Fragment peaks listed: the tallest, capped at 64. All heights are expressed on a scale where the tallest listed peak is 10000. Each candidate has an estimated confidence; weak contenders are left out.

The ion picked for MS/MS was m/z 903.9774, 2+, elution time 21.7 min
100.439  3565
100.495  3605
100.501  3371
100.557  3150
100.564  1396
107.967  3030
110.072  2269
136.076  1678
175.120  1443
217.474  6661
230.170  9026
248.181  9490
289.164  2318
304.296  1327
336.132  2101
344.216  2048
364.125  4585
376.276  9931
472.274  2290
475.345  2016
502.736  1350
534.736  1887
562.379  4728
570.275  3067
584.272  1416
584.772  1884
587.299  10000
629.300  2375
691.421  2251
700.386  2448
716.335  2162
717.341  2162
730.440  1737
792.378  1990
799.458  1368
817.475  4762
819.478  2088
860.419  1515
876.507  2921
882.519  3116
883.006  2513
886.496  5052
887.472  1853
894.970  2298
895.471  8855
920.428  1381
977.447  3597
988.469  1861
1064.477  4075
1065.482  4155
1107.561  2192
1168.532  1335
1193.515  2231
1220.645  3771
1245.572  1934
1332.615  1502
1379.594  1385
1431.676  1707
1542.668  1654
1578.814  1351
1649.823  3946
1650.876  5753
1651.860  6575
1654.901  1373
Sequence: (+229.16)-NQDLC(+57.02)QQESVK(+229.16)
Estimated confidence: confident, 99%
Mods: a TMT 6/10/11-plex tag on the N-terminus, carbamidomethylation on C5 and a TMT 6/10/11-plex tag on K11
Calculated mass: 1805.9347 Da
Matched intensity: 37%
Source protein: Protein disulfide-isomerase A5 (Pdia5, Q5I0H9)
Location: 459-469
Matched peaks: 587.299 is b(3); 376.276 is y(1); 230.170 is tag ion; 895.471 is precursor-NH3^2; 562.379 is y(3); 1220.645 is y(8); 570.275 is b(3)-NH3; 700.386 is b(4); 894.970 is precursor-H2O^2; 472.274 is b(2); 691.421 is y(4); 1107.561 is y(7); 819.478 is y(5); 344.216 is b(1); 475.345 is y(2); 1245.572 is b(8); 988.469 is b(6); 1431.676 is b(10); 860.419 is b(5); 1332.615 is b(9)

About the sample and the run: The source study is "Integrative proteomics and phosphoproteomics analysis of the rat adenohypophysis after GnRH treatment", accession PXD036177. Derived from Rattus norvegicus. Sample conditions: material: adenohypophysis; multiplexed conditions: negative control and GnRH (gonadorelin) treated. Proteins were proteolysed with trypsin. Setup: Q Exactive HF, HCD.